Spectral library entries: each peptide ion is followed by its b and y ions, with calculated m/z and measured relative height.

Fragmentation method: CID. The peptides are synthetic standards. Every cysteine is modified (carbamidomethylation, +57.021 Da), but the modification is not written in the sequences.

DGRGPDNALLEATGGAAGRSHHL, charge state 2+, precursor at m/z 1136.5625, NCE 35
(329.157,0.3%) (b3)
(386.178,0.2%) (b4)
(406.220,0.3%) (y3)
(483.231,6.4%) (b5)
(493.252,0.5%) (y4)
(532.273,0.1%) (y11 2+)
(598.258,16.7%) (b6)
(605.297,0.1%) (b12 2+)
(632.313,0.4%) (y13 2+)
(649.353,0.3%) (y5)
(684.331,0.2%) (b14 2+)
(706.374,0.8%) (y6)
(712.301,0.8%) (b7)
(745.397,0.3%) (y15 2+)
(748.360,0.1%) (b16 2+)
(777.411,0.6%) (y7)
(783.338,0.6%) (b8)
(783.879,0.6%) (b17 2+)
(812.390,0.3%) (b18 2+)
(837.937,0.5%) (y17 2+)
(848.449,0.6%) (y8)
(890.440,2.2%) (b19 2+)
(895.451,0.1%) (y18 2+)
(896.422,1.0%) (b9)
(905.470,1.3%) (y9)
(933.956,1.2%) (b20 2+)
(943.977,1.0%) (y19 2+)
(962.492,1.6%) (y10)
(972.488,2.2%) (y20 2+)
(1002.486,2.4%) (b21 2+)
(1009.506,1.4%) (b10)
(1050.538,3.1%) (y21 2+)
(1063.539,2.4%) (y11)
(1071.015,13.2%) (b22 2+)
(1079.049,100.0%) (y22 2+)
(1138.549,0.3%) (b11)
(1209.586,0.6%) (b12)
(1263.619,1.4%) (y13)
(1310.634,0.5%) (b13)
(1367.655,0.4%) (b14)
(1376.703,1.5%) (y14)
(1424.676,0.5%) (b15)
(1489.787,1.0%) (y15)
(1495.714,0.3%) (b16)
(1560.824,1.4%) (y16)
(1566.751,0.3%) (b17)
(1623.772,0.5%) (b18)
(1674.867,25.5%) (y17)
(1779.873,0.1%) (b19)
(1789.894,0.1%) (y18)
(1866.905,0.1%) (b20)
(1886.947,0.6%) (y19)
(1943.968,1.6%) (y20)

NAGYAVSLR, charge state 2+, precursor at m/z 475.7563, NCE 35
(175.119,4.0%) (y1)
(186.087,28.2%) (b2)
(243.109,14.6%) (b3)
(273.174,2.4%) (y5 2+)
(288.203,5.3%) (y2)
(354.706,0.2%) (y6 2+)
(375.235,36.8%) (y3)
(383.216,1.9%) (y7 2+)
(406.172,42.4%) (b4)
(418.735,7.5%) (y8 2+)
(474.303,0.1%) (y4)
(477.209,0.1%) (b5)
(545.341,96.4%) (y5)
(576.278,15.9%) (b6)
(663.310,2.6%) (b7)
(708.404,25.5%) (y6)
(765.425,100.0%) (y7)
(776.394,1.3%) (b8)
(836.462,1.7%) (y8)

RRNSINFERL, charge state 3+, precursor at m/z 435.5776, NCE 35
(132.102,4.3%) (y1)
(157.108,13.9%) (b2 2+)
(209.126,0.8%) (y3 2+)
(214.130,9.4%) (b3 2+)
(257.646,13.9%) (b4 2+)
(282.661,13.4%) (y4 2+)
(288.203,21.3%) (y2)
(313.210,9.1%) (b2)
(314.188,4.8%) (b5 2+)
(339.682,3.1%) (y5 2+)
(371.209,32.0%) (b6 2+)
(417.246,51.8%) (y3)
(427.252,61.1%) (b3)
(444.744,10.2%) (b7 2+)
(509.265,100.0%) (b8 2+)
(514.284,3.4%) (b4)
(564.314,24.5%) (y4)
(574.812,4.0%) (y9 2+)
(587.315,24.3%) (b9 2+)
(627.369,1.7%) (b5)
(678.357,38.0%) (y5)
(741.411,1.5%) (b6)
(791.441,3.1%) (y6)
(878.473,3.8%) (y7)
(888.480,0.4%) (b7)
(992.516,1.6%) (y8)
(1017.522,0.2%) (b8)

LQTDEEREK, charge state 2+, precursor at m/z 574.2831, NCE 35
(242.150,24.6%) (b2)
(343.198,31.9%) (b3)
(345.674,1.2%) (y5 2+)
(432.257,21.1%) (y3)
(453.712,16.9%) (y7 2+)
(458.225,6.8%) (b4)
(501.230,10.1%) (b8 2+)
(517.741,18.9%) (y8 2+)
(561.299,13.9%) (y4)
(690.342,33.5%) (y5)
(716.310,7.5%) (b6)
(805.369,31.5%) (y6)
(872.411,0.7%) (b7)
(906.416,100.0%) (y7)
(1001.453,10.1%) (b8)
(1034.475,1.7%) (y8)

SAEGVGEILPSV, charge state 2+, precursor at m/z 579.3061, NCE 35
(205.118,4.1%) (y2)
(288.119,2.7%) (b3)
(302.171,68.8%) (y3)
(345.140,2.2%) (b4)
(415.255,80.7%) (y4)
(444.209,27.7%) (b5)
(501.230,4.1%) (b6)
(528.339,5.2%) (y5)
(630.273,7.6%) (b7)
(657.382,1.7%) (y6)
(714.403,52.5%) (y7)
(743.357,87.8%) (b8)
(813.472,15.4%) (y8)
(856.441,100.0%) (b9)
(870.493,5.6%) (y9)
(953.494,0.7%) (b10)
(999.536,0.9%) (y10)
(1040.526,3.5%) (b11)

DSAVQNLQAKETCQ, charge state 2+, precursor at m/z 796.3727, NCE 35
(274.103,9.5%) (b3)
(307.107,23.9%) (y2)
(373.172,25.8%) (b4)
(408.155,17.1%) (y3)
(489.240,0.6%) (y8 2+)
(501.230,15.1%) (b5)
(528.278,2.1%) (b10 2+)
(537.197,14.8%) (y4)
(546.261,1.1%) (y9 2+)
(592.799,7.3%) (b11 2+)
(610.290,14.8%) (y10 2+)
(615.273,12.5%) (b6)
(643.323,14.5%) (b12 2+)
(659.825,31.6%) (y11 2+)
(665.292,96.6%) (y5)
(695.343,13.8%) (y12 2+)
(723.338,100.0%) (b13 2+)
(728.357,65.7%) (b7)
(736.329,97.3%) (y6)
(738.859,17.7%) (y13 2+)
(856.416,35.0%) (b8)
(864.388,79.4%) (y7)
(927.453,59.9%) (b9)
(977.472,30.6%) (y8)
(1055.548,29.4%) (b10)
(1091.515,55.7%) (y9)
(1184.591,51.4%) (b11)
(1219.574,45.8%) (y10)
(1285.638,71.1%) (b12)
(1318.642,4.8%) (y11)
(1389.679,0.2%) (y12)
(1445.669,19.5%) (b13)

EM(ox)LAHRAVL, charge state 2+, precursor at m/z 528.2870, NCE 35
(231.170,2.6%) (y2)
(277.085,4.4%) (b2)
(302.207,1.6%) (y3)
(333.706,1.2%) (y6 2+)
(377.687,2.0%) (b6 2+)
(390.169,8.0%) (b3)
(390.248,8.0%) (y7 2+)
(413.205,23.2%) (b7 2+)
(458.309,13.9%) (y4)
(461.206,2.7%) (b4)
(462.740,100.0%) (b8 2+)
(463.766,7.3%) (y8 2+)
(595.367,18.9%) (y5)
(598.265,5.4%) (b5)
(666.405,14.3%) (y6)
(754.366,2.2%) (b6)
(779.489,12.9%) (y7)
(825.404,3.5%) (b7)
(924.472,0.8%) (b8)
(926.524,0.1%) (y8)

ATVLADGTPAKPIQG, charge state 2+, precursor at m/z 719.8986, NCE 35
(204.098,0.8%) (y2)
(272.160,1.8%) (b3)
(317.182,1.8%) (y3)
(385.245,5.3%) (b4)
(406.237,0.5%) (y8 2+)
(414.235,43.2%) (y4)
(434.748,0.8%) (y9 2+)
(456.282,9.5%) (b5)
(492.261,1.5%) (y10 2+)
(513.285,2.6%) (b11 2+)
(542.330,16.1%) (y5)
(561.811,6.5%) (b12 2+)
(571.309,12.9%) (b6)
(584.322,4.8%) (y12 2+)
(613.367,4.1%) (y6)
(618.353,7.4%) (b13 2+)
(628.330,5.4%) (b7)
(633.856,6.2%) (y13 2+)
(682.383,27.7%) (b14 2+)
(684.380,14.5%) (y14 2+)
(710.420,100.0%) (y7)
(729.378,22.5%) (b8)
(811.467,5.5%) (y8)
(826.430,0.5%) (b9)
(868.489,19.5%) (y9)
(897.468,10.6%) (b10)
(983.516,16.5%) (y10)
(1025.563,65.3%) (b11)
(1054.553,9.1%) (y11)
(1122.615,1.0%) (b12)
(1167.637,2.3%) (y12)
(1235.699,24.1%) (b13)
(1266.705,0.3%) (y13)

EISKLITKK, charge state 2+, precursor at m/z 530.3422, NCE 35
(243.134,11.9%) (b2)
(245.173,0.2%) (y4 2+)
(275.208,11.0%) (y2)
(330.166,3.4%) (b3)
(365.763,4.2%) (y6 2+)
(376.255,37.1%) (y3)
(393.242,0.7%) (b7 2+)
(409.279,56.2%) (y7 2+)
(457.289,33.4%) (b8 2+)
(458.261,9.9%) (b4)
(465.821,78.7%) (y8 2+)
(489.340,40.9%) (y4)
(571.345,12.2%) (b5)
(602.424,49.9%) (y5)
(684.429,25.7%) (b6)
(730.519,15.2%) (y6)
(785.477,17.2%) (b7)
(817.551,92.4%) (y7)
(913.572,100.0%) (b8)
(930.635,3.1%) (y8)

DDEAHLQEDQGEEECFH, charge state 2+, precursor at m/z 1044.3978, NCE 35
(303.145,5.3%) (y2)
(360.104,1.1%) (b3)
(431.141,1.8%) (b4)
(463.176,25.4%) (y3)
(518.195,0.3%) (y8 2+)
(527.210,0.8%) (b9 2+)
(568.200,58.4%) (b5)
(591.239,0.6%) (b10 2+)
(592.218,19.4%) (y4)
(640.230,1.4%) (y10 2+)
(681.284,78.9%) (b6)
(684.271,2.4%) (b12 2+)
(704.260,5.8%) (y11 2+)
(721.261,30.6%) (y5)
(748.792,2.0%) (b13 2+)
(760.802,3.6%) (y12 2+)
(809.342,54.1%) (b7)
(813.314,3.3%) (b14 2+)
(829.331,100.0%) (y13 2+)
(850.304,10.0%) (y6)
(864.850,67.0%) (y14 2+)
(893.329,2.5%) (b15 2+)
(907.325,66.6%) (y7)
(929.371,85.0%) (y15 2+)
(938.385,66.9%) (b8)
(966.863,3.7%) (b16 2+)
(986.884,86.4%) (y16 2+)
(1035.384,34.5%) (y8)
(1053.412,44.2%) (b9)
(1150.411,62.9%) (y9)
(1181.471,39.6%) (b10)
(1238.492,10.6%) (b11)
(1279.453,60.0%) (y10)
(1367.535,31.8%) (b12)
(1407.512,30.6%) (y11)
(1496.577,22.3%) (b13)
(1520.596,58.0%) (y12)
(1625.620,23.9%) (b14)
(1657.655,6.8%) (y13)
(1728.692,0.6%) (y14)
(1785.650,10.3%) (b15)
(1932.719,23.3%) (b16)

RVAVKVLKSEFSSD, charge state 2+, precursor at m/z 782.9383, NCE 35
(221.077,0.3%) (y2)
(256.177,0.8%) (b2)
(308.109,2.5%) (y3)
(327.214,5.3%) (b3)
(383.769,0.4%) (b7 2+)
(400.177,1.1%) (y7 2+)
(426.282,19.8%) (b4)
(447.816,10.9%) (b8 2+)
(455.177,10.1%) (y4)
(491.332,9.0%) (b9 2+)
(554.377,32.3%) (b5)
(555.853,29.3%) (b10 2+)
(570.301,3.2%) (y10 2+)
(584.220,4.9%) (y5)
(629.388,94.6%) (b11 2+)
(653.446,45.2%) (b6)
(655.354,5.1%) (y12 2+)
(671.252,13.6%) (y6)
(672.904,100.0%) (b12 2+)
(704.888,6.1%) (y13 2+)
(716.420,68.5%) (b13 2+)
(766.530,64.0%) (b7)
(799.347,26.6%) (y7)
(894.625,85.3%) (b8)
(912.431,45.6%) (y8)
(981.657,14.1%) (b9)
(1011.499,15.3%) (y9)
(1110.699,21.3%) (b10)
(1139.594,9.3%) (y10)
(1238.663,2.7%) (y11)
(1257.768,1.9%) (b11)
(1309.700,2.6%) (y12)
(1344.800,1.1%) (b12)
(1408.768,3.2%) (y13)

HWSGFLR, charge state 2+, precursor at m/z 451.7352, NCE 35
(175.119,49.6%) (y1)
(288.203,16.1%) (y2)
(290.166,6.0%) (y5 2+)
(308.137,1.2%) (b5 2+)
(324.146,50.2%) (b2)
(383.206,5.4%) (y6 2+)
(411.178,13.0%) (b3)
(435.271,17.4%) (y3)
(468.199,1.5%) (b4)
(492.293,10.7%) (y4)
(579.325,100.0%) (y5)
(615.267,8.7%) (b5)
(728.352,11.3%) (b6)
(765.404,58.0%) (y6)

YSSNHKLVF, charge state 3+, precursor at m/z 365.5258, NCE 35
(166.086,22.0%) (y1)
(251.103,10.3%) (b2)
(265.155,2.3%) (y2)
(295.122,2.8%) (b5 2+)
(322.200,2.8%) (y5 2+)
(338.135,1.8%) (b3)
(359.169,22.1%) (b6 2+)
(378.239,0.3%) (y3)
(379.221,1.5%) (y6 2+)
(415.711,2.5%) (b7 2+)
(422.737,56.2%) (y7 2+)
(452.178,1.4%) (b4)
(465.246,32.1%) (b8 2+)
(466.253,100.0%) (y8 2+)
(506.334,2.5%) (y4)
(589.237,0.4%) (b5)
(643.393,0.7%) (y5)
(717.331,0.4%) (b6)
(757.436,0.1%) (y6)
(830.416,0.3%) (b7)

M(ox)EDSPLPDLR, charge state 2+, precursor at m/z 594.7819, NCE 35
(175.119,2.0%) (y1)
(277.085,16.4%) (b2)
(288.203,46.9%) (y2)
(307.187,0.1%) (y5 2+)
(355.713,2.4%) (y6 2+)
(392.112,18.0%) (b3)
(399.229,1.5%) (y7 2+)
(403.230,4.3%) (y3)
(456.743,0.3%) (y8 2+)
(479.144,51.8%) (b4)
(500.283,100.0%) (y4)
(613.367,6.1%) (y5)
(689.281,47.6%) (b6)
(710.420,100.0%) (y6)
(786.334,2.0%) (b7)
(797.452,41.6%) (y7)
(901.361,28.9%) (b8)
(912.479,43.7%) (y8)
(1014.445,5.0%) (b9)
(1041.521,3.6%) (y9)